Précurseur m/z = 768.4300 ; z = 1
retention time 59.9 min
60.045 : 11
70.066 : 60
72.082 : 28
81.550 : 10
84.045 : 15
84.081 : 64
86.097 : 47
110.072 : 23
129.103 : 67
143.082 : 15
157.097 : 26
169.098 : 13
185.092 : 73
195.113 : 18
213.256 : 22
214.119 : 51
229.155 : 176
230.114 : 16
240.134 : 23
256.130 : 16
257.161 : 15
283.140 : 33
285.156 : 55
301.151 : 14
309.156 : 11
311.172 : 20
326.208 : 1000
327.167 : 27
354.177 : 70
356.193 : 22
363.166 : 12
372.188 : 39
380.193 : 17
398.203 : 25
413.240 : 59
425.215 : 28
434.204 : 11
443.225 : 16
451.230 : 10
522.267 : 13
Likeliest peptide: AAAAASPPL
Confidence: secure, 99%
Next best: none in contention
PTMs: none
Formula: C34H57N9O11
Calculated monoisotopic mass: 767.4178 Da
Matched intensity: 77%
From protein: Synaptic vesicle membrane protein VAT-1 homolog (VAT1, Q99536)
Residues: 39-47
Protein's organism: Homo sapiens
Assignments:
m/z 60.045: S immonium
m/z 70.066: P immonium
m/z 86.097: L/I immonium
m/z 143.082: b2
m/z 157.097: SP-CO internal
m/z 185.092: SP internal
m/z 195.113: PP internal
m/z 214.119: b3
m/z 229.155: y2
m/z 230.114: AAS internal
m/z 256.130: ASP internal
m/z 257.161: a4
m/z 285.156: b4
m/z 301.151: AAAS internal
m/z 326.208: y3
m/z 327.167: AASP internal
m/z 356.193: b5
m/z 413.240: y4
m/z 425.215: b6-H2O
m/z 443.225: b6
m/z 522.267: b7-H2O

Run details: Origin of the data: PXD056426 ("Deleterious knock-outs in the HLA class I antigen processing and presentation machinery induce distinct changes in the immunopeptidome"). Organism: Homo sapiens. Recorded for this sample: strain: HAP1; material: cultured cells; extract: HLA class I immunopeptides (W6/32 immunoprecipitation). A protease was not used on the sample before the peptides were measured. Fragmentation by HCD; spectra measured on Q Exactive HF.